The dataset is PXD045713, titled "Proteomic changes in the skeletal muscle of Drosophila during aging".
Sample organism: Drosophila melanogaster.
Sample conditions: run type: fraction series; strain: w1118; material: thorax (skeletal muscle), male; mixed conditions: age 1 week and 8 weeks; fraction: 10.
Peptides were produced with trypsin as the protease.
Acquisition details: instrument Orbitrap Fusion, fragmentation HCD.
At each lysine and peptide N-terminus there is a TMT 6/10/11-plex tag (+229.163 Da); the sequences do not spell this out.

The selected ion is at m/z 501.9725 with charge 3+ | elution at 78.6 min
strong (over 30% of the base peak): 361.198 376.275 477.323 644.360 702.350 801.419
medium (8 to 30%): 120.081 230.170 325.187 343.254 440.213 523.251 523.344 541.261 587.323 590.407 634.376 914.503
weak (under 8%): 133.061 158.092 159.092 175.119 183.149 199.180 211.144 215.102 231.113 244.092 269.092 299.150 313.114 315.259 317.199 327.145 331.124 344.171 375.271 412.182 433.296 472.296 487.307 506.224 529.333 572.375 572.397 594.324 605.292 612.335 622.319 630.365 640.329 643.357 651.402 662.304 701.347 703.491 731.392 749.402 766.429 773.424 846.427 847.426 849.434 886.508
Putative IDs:
  IEDDVLITK [99%]
PTMs: only the fixed ones | Matched intensity: 54% | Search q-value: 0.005 | Protein: Xaa-Pro dipeptidase (Dip-C, Q9VG79) | Residues: 455-463 | Residues whose order the peaks leave open: none
Fragment matches: DV internal at 215.10, intact tag at 230.17, a1 at 315.26, b1 at 343.25, y1 at 376.28, b2 at 472.30, y2 at 477.32, y3-H2O at 572.40, b3 at 587.32, y3 at 590.41, b4 at 702.35, y4 at 703.49, a5 at 773.42, b5 at 801.42, a6 at 886.51, b6 at 914.50